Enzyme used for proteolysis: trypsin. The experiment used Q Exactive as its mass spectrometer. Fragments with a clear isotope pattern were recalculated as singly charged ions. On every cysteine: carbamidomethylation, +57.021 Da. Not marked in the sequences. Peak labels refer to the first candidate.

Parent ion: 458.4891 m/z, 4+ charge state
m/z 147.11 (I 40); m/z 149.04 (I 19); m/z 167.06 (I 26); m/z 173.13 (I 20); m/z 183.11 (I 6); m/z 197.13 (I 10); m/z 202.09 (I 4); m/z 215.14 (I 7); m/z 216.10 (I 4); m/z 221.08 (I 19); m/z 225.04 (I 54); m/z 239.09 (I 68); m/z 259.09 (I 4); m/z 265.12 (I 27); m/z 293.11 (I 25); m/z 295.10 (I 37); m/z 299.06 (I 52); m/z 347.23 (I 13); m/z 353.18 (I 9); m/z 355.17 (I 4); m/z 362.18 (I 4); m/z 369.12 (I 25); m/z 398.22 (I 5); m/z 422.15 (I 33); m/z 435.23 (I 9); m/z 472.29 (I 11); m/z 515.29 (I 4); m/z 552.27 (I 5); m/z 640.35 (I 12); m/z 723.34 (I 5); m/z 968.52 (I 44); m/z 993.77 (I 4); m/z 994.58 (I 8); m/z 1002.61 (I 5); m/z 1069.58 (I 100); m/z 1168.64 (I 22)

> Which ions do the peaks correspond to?
mz,ion
147.11,y1
347.23,y3
435.23,y8²⁺
968.52,y9
1069.58,y10
1168.64,y11
293.11,b2
422.15,b3
640.35,y12-NH3²⁺
265.12,a2
259.09,int(EE)

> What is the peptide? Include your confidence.
YEELQVTVGRHGDSLK, 99%